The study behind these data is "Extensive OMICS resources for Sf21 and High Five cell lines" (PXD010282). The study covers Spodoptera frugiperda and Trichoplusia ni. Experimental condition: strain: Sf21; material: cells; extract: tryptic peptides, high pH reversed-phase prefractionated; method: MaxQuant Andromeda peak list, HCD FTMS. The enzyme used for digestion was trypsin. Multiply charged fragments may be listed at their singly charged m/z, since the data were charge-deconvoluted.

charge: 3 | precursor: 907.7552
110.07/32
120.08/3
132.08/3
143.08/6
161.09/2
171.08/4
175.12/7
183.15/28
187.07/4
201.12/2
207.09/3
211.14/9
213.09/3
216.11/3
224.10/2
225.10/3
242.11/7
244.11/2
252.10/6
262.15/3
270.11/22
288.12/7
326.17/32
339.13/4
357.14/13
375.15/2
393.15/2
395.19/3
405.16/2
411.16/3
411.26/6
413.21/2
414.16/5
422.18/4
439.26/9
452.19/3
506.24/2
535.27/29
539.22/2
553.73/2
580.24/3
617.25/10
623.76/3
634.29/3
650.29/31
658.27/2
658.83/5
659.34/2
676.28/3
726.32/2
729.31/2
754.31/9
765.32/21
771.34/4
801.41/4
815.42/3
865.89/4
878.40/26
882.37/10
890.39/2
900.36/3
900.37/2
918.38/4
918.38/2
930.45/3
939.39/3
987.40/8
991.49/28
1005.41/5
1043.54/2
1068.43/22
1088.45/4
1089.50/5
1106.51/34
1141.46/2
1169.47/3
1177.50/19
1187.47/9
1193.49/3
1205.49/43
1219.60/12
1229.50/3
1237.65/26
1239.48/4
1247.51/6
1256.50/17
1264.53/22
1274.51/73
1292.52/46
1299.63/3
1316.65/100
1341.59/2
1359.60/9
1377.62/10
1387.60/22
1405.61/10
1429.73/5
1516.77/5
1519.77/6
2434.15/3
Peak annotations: 175.12 y1; 262.15 y2; 422.18 y3; 535.27 y4; 650.29 y5; 765.32 y6; 878.40 y7; 991.49 y8; 1106.51 y9; 1219.60 y10; 1316.65 y11; 658.83 y11^2; 1429.73 y12; 1516.77 y13; 2434.15 y22; 187.07 b2; 288.12 b3; 375.15 b4; 617.25 b7; 754.31 b8; 882.37 b9; 939.39 b10; 1068.43 b11; 1205.49 b12; 1292.52 b13; 1405.61 b14; 865.89 b17^2; 405.16 y3-NH3; 1089.50 y9-NH3; 1299.63 y11-NH3; 270.11 b3-H2O; 357.14 b4-H2O; 414.16 b5-H2O; 1187.47 b12-H2O; 1274.51 b13-H2O; 1387.60 b14-H2O; 726.32 a8; 1177.50 a12; 1264.53 a13; 1377.62 a14; 183.15 int. IP-CO; 201.12 int. SI; 207.09 int. HS-H2O; 211.14 int. IP; 225.10 int. HS; 326.17 int. PID; 411.16 int. GEHS; 411.26 int. SIPI; 439.26 int. IPID; 452.19 int. HQGE; 110.07 Imm-H
Rank 1: [+42.0106]-GSTSGNAHQGEHSIPIDILDDLC[+57.0215]SR
How sure: 0.99
Chemical formula: C111H177N35O43S
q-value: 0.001
Protein's organism: Spodoptera frugiperda
Observed mass: 2720.244 Da